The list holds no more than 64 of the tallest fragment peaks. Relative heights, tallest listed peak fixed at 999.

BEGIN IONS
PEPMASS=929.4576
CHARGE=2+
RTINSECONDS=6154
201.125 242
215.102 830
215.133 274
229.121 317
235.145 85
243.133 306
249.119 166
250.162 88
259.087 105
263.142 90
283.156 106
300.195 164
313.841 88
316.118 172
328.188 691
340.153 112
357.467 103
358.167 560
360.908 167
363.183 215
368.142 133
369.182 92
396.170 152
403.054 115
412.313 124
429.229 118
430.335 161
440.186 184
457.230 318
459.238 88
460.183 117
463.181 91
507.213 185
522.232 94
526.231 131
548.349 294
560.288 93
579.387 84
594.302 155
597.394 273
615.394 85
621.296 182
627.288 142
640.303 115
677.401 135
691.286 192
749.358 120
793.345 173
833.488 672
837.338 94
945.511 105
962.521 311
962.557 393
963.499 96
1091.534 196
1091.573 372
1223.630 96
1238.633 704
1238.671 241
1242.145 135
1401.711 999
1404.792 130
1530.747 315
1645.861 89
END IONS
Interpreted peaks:
- y4, 548.349
- y5 +E, 677.401
- y7 +GV, 833.488
- y8 +E, 962.521
- y9 +E, 1091.573
- y10 +F, 1238.633
- y11 +Y, 1401.711
- y12 +E, 1530.747
- b2 +VD, 215.102
- b3 +L, 328.188
- b4 +E, 457.230
- y8-17, 945.511
- b6-18, 749.358
- a3, 300.195
- internal LE, 243.133
- internal FEEG, 463.181
First choice: VDLEYFEEGVEFLLR (very strong)
Modified residues: none
Molecular formula: C87H128N18O27
Error: -10.2 ppm
Share of listed intensity explained: 46%
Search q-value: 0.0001
Source protein: Bile acid-CoA:amino acid N-acyltransferase (Baat, Q63276)
Location: 206-220
Observed mass: 1856.901 Da
Order not fixed by the main ion series: V1-D2, G9-V10, F12-R15

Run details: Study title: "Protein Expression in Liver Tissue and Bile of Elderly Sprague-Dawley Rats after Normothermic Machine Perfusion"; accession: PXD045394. The sample was taken from Rattus norvegicus. Sample conditions: strain: Sprague-Dawley; material: liver tissue. The proteins were cleaved with trypsin. For these measurements the instrument was impact II.